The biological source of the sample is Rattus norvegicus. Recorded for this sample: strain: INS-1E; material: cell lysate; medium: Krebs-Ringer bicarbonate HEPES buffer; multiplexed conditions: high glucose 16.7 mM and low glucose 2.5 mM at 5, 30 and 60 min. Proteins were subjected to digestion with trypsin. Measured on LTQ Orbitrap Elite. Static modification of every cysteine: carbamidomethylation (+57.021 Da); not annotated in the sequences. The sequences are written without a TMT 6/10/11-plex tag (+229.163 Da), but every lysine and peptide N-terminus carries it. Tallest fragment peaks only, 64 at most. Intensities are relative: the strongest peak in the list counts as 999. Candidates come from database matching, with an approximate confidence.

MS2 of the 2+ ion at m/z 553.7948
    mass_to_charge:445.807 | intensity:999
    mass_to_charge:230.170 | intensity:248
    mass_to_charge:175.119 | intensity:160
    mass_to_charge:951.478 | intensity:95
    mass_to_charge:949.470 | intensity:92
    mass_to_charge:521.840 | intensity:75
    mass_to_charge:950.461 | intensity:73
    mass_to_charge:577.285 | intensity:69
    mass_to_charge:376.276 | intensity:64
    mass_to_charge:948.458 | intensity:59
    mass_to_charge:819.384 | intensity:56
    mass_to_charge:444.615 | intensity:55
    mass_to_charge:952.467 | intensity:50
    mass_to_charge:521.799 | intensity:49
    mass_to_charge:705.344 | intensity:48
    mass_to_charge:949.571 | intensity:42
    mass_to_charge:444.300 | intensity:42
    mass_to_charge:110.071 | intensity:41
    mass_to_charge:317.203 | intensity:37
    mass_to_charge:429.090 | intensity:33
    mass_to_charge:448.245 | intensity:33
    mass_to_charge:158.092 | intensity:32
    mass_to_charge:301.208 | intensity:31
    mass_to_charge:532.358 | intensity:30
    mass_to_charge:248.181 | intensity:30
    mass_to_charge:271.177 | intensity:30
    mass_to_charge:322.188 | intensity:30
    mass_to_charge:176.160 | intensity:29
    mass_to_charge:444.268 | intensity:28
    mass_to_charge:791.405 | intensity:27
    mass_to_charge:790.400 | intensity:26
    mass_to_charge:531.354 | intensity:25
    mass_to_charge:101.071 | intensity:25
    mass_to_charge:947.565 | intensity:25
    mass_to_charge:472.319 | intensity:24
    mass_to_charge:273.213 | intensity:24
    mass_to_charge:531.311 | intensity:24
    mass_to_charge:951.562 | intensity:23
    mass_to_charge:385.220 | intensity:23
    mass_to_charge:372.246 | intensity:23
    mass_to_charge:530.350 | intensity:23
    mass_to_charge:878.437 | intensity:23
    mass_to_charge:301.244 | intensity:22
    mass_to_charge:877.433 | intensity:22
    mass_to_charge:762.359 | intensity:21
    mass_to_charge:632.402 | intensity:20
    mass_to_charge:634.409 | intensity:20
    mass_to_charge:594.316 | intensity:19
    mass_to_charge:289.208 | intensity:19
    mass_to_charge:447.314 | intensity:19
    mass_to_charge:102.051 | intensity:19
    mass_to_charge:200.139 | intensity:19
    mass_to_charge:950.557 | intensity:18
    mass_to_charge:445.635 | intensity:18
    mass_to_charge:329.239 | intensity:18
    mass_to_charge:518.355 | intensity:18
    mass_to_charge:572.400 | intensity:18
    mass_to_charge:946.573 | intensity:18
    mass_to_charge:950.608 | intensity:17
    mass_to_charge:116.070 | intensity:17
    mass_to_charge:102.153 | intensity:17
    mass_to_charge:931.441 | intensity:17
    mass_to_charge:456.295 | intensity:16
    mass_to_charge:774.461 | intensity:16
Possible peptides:
#1 SMEQNLR - secure, 98%
Mass error: -0.2 ppm
Bond coverage: 6 of 6
Protein match: Myb-binding protein 1A (Mybbp1a, O35821)
Taxon: Rattus norvegicus
Stretches of unproven order: none
Labelled peaks: 230.170 cleaved tag | 175.119 y1 | 577.285 b3 | 819.384 b5 | 705.344 b4 | 317.203 b1 | 448.245 b2 | 158.092 y1-NH3 | 271.177 y2-NH3 | 101.071 Imm-Q | 385.220 y3-NH3 | 289.208 a1